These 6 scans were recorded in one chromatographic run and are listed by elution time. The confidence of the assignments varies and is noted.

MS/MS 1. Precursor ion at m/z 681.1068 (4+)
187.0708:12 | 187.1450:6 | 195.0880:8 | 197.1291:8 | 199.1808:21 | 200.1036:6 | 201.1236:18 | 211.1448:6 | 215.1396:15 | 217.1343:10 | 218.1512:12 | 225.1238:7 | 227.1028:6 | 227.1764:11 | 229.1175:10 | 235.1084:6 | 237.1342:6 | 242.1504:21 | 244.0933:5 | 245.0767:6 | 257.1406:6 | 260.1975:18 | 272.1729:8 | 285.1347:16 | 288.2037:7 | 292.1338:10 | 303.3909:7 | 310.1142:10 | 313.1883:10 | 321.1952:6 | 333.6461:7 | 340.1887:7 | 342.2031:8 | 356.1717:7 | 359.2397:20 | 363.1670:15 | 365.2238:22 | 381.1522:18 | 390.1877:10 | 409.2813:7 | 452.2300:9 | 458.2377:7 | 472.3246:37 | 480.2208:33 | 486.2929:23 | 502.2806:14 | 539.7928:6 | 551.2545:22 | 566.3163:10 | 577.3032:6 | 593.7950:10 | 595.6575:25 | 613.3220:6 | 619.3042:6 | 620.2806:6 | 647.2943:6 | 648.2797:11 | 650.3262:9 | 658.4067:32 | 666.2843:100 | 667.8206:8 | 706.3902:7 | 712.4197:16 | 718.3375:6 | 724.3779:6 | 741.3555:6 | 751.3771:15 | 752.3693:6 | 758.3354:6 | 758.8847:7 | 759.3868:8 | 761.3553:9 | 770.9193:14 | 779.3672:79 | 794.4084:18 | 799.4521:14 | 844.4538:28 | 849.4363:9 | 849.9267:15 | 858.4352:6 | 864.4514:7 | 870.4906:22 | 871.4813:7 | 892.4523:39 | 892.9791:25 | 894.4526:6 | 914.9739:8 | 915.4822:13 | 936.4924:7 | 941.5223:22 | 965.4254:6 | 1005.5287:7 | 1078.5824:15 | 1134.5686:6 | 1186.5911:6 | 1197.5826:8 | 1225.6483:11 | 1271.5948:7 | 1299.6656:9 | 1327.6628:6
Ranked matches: {"HGDAVADLLLQAYQFHAASPLHFAK with an M+1 precursor": 0.98}
Elemental formula: C126H186N34O34 | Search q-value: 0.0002 | Stretches of unproven order: H1-G2, Y13-Q14, P20-L21, A24-K25
Peaks accounted for:
mz,ion
187.0708,int. DA
195.0880,b2
199.1808,int. LL-CO
200.1036,int. QA
201.1236,y2-NH3
211.1448,int. PL
218.1512,y2
227.1764,int. LL
229.1175,int. DL
235.1084,int. AY
242.1504,int. LQ
244.0933,int. GDA
257.1406,int. FH-CO
285.1347,int. FH
310.1142,b3
313.1883,int. LQA
333.6461,b7 2+
342.2031,int. DLL
356.1717,int. FHA
363.1670,int. QAY
365.2238,y3
381.1522,b4
390.1877,b8 2+
480.2208,b5
502.2806,y4
539.7928,y10 2+
551.2545,b6
613.3220,y11 2+
648.2797,b7-H2O
666.2843,b7
712.4197,y6
751.3771,a8
758.8847,y13 2+
759.3868,y13 2+ M+1
761.3553,b8-H2O
779.3672,b8
794.4084,y14 2+
799.4521,y7
849.4363,y15-H2O 2+
849.9267,y15-NH3 2+
858.4352,y15 2+
870.4906,y8
892.4523,b9
914.9739,y16 2+
915.4822,y16 2+ M+1
941.5223,y9
1005.5287,b10
1078.5824,y10
1225.6483,y11

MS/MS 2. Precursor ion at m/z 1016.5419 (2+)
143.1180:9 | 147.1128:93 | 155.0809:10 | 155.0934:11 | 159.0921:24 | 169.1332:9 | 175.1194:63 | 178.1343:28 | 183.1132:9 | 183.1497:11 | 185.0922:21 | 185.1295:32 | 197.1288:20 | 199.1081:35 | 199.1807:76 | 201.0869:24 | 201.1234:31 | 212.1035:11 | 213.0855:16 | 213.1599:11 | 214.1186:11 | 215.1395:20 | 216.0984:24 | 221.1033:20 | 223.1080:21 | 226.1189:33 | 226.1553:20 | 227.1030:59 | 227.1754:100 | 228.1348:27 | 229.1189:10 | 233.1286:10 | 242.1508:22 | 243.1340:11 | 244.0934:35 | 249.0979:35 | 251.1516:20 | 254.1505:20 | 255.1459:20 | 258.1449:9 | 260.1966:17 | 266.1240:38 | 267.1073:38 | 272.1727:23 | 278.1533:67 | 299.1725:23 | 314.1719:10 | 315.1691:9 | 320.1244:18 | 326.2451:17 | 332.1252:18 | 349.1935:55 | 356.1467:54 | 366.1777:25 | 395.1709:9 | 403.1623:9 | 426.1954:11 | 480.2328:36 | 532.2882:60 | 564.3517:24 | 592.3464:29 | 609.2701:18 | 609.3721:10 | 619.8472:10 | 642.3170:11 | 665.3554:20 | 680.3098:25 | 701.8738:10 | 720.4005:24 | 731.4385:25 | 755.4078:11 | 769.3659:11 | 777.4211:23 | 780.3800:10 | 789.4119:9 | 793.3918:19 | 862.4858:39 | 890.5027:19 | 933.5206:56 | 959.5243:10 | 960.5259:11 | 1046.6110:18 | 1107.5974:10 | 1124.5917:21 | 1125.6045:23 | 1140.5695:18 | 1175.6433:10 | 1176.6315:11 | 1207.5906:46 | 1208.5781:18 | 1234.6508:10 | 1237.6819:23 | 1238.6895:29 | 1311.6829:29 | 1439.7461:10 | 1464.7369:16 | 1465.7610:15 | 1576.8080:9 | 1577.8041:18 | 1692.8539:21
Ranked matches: {"LLVEHQGISFLLAEMAMK with an M+2 precursor": 0.99}
Elemental formula: C92H152N22O25S2 | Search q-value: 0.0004 | Stretches of unproven order: E4-H5, S9-F10
Peaks accounted for:
mz,ion
147.1128,y1
199.1807,a2
227.1754,b2
258.1449,int. GIS
278.1533,y2
299.1725,int. QGI
314.1719,int. LAE
326.2451,b3
332.1252,int. AEM
349.1935,y3
366.1777,int. VEH
403.1623,int. AEMA
480.2328,y4
564.3517,a5
592.3464,b5
609.2701,y5
680.3098,y6
720.4005,b6
777.4211,b7
793.3918,y7
890.5027,b8
959.5243,b9-H2O
960.5259,b9-NH3
1107.5974,b10-NH3
1124.5917,b10
1125.6045,b10 M+1
1140.5695,y10
1237.6819,b11
1238.6895,b11 M+1

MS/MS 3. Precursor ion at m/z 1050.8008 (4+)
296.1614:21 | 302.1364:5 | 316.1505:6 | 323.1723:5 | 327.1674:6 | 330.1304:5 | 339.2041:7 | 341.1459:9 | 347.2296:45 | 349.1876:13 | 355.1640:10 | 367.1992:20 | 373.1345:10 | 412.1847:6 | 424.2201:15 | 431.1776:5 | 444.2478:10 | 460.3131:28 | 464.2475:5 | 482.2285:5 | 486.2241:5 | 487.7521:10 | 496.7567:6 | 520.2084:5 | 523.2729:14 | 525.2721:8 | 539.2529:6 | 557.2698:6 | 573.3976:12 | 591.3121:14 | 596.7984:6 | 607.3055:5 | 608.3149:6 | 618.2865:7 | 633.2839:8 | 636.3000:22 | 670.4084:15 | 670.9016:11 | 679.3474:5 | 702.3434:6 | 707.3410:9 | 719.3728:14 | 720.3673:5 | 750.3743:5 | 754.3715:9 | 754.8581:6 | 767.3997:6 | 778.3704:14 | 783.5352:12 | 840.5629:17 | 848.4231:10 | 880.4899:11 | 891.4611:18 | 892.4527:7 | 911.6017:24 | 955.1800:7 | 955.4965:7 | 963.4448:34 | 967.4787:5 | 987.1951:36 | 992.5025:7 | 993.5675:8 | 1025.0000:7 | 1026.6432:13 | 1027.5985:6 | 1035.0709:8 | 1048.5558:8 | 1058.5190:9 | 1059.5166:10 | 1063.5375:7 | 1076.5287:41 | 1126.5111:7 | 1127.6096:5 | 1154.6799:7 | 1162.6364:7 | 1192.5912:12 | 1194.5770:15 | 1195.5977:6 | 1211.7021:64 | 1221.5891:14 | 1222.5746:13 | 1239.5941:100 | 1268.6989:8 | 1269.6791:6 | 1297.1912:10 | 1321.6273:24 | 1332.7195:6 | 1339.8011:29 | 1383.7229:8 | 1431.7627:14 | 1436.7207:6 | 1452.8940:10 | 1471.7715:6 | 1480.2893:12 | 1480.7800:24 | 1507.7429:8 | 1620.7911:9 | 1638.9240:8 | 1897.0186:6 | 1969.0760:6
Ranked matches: {"KSDLFQEDLYPPTAGPDAALTAEEWLKGQDAGPLLISLK with an M+2 precursor": 0.99}
Elemental formula: C191H297N45O61 | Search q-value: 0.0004 | Stretches of unproven order: K1-L4, P12-T13, P16-D17, A18-L20, T21-A22, E23-W25, Q29-D30, P33-L34, S37-K39
Peaks accounted for:
mz,ion
296.1614,b5 2+
302.1364,int. TAE
316.1505,int. SDL
327.1674,int. PTAG
330.1304,int. AEE
339.2041,int. AGPL
341.1459,int. AGPD
347.2296,y3
355.1640,int. PDAA
367.1992,int. PPTA
373.1345,int. QED
424.2201,int. PPTAG
431.1776,int. TAEE
444.2478,b4
460.3131,y4
482.2285,b8 2+
486.2241,int. QEDL
520.2084,int. FQED
573.3976,y5
591.3121,b5
670.4084,y13 2+
702.3434,b6-NH3
719.3728,b6
783.5352,y7
840.5629,y8
848.4231,b7
911.6017,y9
963.4448,b8
987.1951,y29 3+
1035.0709,y19 2+
1058.5190,b9-H2O
1059.5166,b9-NH3
1076.5287,b9
1154.6799,y11
1162.6364,y22 2+
1211.7021,y12
1221.5891,b10-H2O
1222.5746,b10-NH3
1239.5941,b10
1268.6989,y24 2+
1297.1912,y25 2+
1332.7195,y26 2+
1339.8011,y13
1431.7627,y28 2+
1452.8940,y14
1471.7715,y29-NH3 2+
1480.2893,y29 2+
1480.7800,y29 2+ M+1
1897.0186,y17

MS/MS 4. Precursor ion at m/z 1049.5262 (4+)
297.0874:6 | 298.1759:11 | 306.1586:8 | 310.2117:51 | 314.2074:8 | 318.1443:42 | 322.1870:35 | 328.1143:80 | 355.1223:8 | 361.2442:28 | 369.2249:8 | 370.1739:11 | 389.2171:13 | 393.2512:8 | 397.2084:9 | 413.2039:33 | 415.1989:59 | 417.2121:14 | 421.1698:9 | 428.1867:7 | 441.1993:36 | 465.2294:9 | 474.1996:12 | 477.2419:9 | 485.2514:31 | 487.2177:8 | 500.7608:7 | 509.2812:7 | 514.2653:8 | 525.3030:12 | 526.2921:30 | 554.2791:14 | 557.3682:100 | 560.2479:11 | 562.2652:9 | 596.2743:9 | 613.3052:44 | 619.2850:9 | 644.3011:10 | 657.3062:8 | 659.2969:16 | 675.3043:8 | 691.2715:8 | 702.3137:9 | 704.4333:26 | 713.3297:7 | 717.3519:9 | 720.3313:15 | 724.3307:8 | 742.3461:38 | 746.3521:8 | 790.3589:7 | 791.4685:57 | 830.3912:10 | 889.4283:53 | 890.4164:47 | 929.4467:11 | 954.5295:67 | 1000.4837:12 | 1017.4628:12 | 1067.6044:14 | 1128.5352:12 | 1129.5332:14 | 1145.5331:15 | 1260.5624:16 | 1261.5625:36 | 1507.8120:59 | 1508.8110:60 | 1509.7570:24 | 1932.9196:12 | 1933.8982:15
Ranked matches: {"DIWFGTPEGEFVSM[+15.9949]GIISDGNPYGVPDDLLYSFPVTIK with an M+3 precursor": 0.75, "DIWFGTPEGEFVSM[+15.9949]GIISDGN[+0.9840]PYGVPDDLLYSFPVTIK with an M+2 precursor": 0.10}
The extra dalton could be deamidation or an isotope peak.
Peaks accounted for (first sequence):
mz,ion
298.1759,int. PVT
314.2074,int. IIS
318.1443,int. PYG
328.1143,int. PDD
361.2442,y3
415.1989,b3
417.2121,int. PYGV
441.1993,int. PDDL
514.2653,int. PYGVP
525.3030,y9-H2O 2+
554.2791,int. PDDLL
557.3682,y5
562.2652,b4
619.2850,b5
702.3137,b6-H2O
704.4333,y6
720.3313,b6
791.4685,y7
954.5295,y8
1067.6044,y9
1261.5625,b11-H2O
1507.8120,y13
1508.8110,y13 M+1

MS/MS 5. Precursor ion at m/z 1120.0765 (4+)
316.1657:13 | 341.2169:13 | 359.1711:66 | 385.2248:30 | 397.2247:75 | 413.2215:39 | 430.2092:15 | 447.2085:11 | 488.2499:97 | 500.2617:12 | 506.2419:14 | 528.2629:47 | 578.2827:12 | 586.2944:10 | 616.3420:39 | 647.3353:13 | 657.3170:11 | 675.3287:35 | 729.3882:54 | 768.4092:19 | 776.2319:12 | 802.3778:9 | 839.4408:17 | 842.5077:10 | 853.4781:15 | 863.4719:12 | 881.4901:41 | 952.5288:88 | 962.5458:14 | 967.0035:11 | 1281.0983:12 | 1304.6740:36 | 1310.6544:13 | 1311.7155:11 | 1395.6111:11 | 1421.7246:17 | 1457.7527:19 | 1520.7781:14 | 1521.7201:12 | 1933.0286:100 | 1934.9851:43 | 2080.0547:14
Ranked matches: {"LPLGVC[+57.0215]AGIAPFNFPAMIPLWMFPMAIVC[+57.0215]GNTFLLKPSER with an M+1 precursor": 0.85}
Elemental formula: C210H323N49O49S5 | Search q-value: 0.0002 | Stretches of unproven order: L1-G8, P11-F14, P15-M22, P24-I27, C29-F33, P37-R40
Peaks accounted for:
mz,ion
316.1657,int. APF
359.1711,int. PFN
397.2247,int. PLW
413.2215,int. PAMI
430.2092,int. LGVC[+57.0215]
447.2085,int. FPAM
488.2499,y4
506.2419,int. PFNF
528.2629,int. PLWM
578.2827,int. LWMF
616.3420,y5
675.3287,int. PLWMF
768.4092,b8
842.5077,y7
863.4719,b9-H2O
881.4901,b9
952.5288,b10
967.0035,y17 2+
1421.7246,y12
1457.7527,b14
1520.7781,y13
1933.0286,y17
2080.0547,y18

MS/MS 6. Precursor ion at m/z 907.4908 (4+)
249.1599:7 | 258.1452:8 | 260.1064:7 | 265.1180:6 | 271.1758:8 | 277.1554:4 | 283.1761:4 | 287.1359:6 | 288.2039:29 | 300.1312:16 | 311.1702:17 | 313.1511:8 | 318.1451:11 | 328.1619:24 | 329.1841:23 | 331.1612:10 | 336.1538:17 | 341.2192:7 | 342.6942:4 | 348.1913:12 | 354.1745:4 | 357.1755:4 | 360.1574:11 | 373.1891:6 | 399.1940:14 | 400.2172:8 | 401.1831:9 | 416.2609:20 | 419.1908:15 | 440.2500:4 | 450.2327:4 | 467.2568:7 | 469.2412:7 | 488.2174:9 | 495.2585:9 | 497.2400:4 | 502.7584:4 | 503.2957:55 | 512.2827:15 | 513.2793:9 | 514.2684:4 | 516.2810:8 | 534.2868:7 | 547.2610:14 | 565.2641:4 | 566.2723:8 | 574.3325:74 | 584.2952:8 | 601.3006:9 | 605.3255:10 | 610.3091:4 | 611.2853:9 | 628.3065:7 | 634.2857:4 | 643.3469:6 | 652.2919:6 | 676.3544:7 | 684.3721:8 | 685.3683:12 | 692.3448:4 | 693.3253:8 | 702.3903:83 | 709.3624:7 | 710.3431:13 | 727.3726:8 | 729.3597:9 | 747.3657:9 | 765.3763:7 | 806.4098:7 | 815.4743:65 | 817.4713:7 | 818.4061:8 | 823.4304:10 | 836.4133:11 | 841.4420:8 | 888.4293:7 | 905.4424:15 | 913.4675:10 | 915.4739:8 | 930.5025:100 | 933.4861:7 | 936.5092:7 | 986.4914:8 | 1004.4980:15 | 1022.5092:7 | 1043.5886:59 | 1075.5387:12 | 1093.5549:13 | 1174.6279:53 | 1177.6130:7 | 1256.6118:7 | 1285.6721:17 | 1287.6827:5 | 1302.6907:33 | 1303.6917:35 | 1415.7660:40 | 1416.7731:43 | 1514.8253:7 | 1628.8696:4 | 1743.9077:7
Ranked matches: {"AYTTQSLASVAYLINTLANNVLQMLDIQASQLR with an M+3 precursor": 0.60, "AYTTQSLASVAYLINTLAN[+0.9840]NVLQMLDIQASQLR with an M+2 precursor": 0.20, "AYTTQSLASVAYLINTLANN[+0.9840]VLQMLDIQASQLR with an M+2 precursor": 0.10, "AYTTQSLASVAYLIN[+0.9840]TLANNVLQMLDIQASQLR with an M+2 precursor": 0.10}
The extra dalton could be deamidation or an isotope peak.
Peaks accounted for (first sequence):
mz,ion
249.1599,int. YL-CO
258.1452,int. ASV
260.1064,int. QM
265.1180,int. YT
271.1758,y2-NH3
277.1554,int. YL
287.1359,int. QAS
288.2039,y2
300.1312,int. ANN
311.1702,int. QSL-H2O
313.1511,int. TTQ-H2O
318.1451,b3-H2O
328.1619,int. NNV
329.1841,int. QSL
331.1612,int. TTQ
336.1538,b3
341.2192,int. LIN
342.6942,y6-H2O 2+
348.1913,int. AYL
357.1755,int. DIQ
360.1574,int. MLD
373.1891,int. LQM
400.2172,int. QSLA
416.2609,y3
419.1908,b4-H2O
488.2174,int. QMLD
503.2957,y4
547.2610,b5-H2O
565.2641,b5
566.2723,b5 M+1
574.3325,y5
634.2857,b6-H2O
652.2919,b6
684.3721,y6-H2O
685.3683,y6-NH3
702.3903,y6
747.3657,b7-H2O
765.3763,b7
815.4743,y7
818.4061,b8-H2O
836.4133,b8
905.4424,b9-H2O
913.4675,y8-NH3
930.5025,y8
1004.4980,b10-H2O
1022.5092,b10
1043.5886,y9
1075.5387,b11-H2O
1093.5549,b11
1174.6279,y10
1256.6118,b12
1285.6721,y11-NH3
1302.6907,y11
1303.6917,y11 M+1
1415.7660,y12
1416.7731,y12 M+1
1514.8253,y13
1628.8696,y14

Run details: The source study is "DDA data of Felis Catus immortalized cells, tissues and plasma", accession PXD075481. Biological source: Felis catus. Conditions of this sample: material: brain tissue; health: healthy. Protein digestion was performed with trypsin. Instrument and fragmentation method: Q Exactive HF, HCD.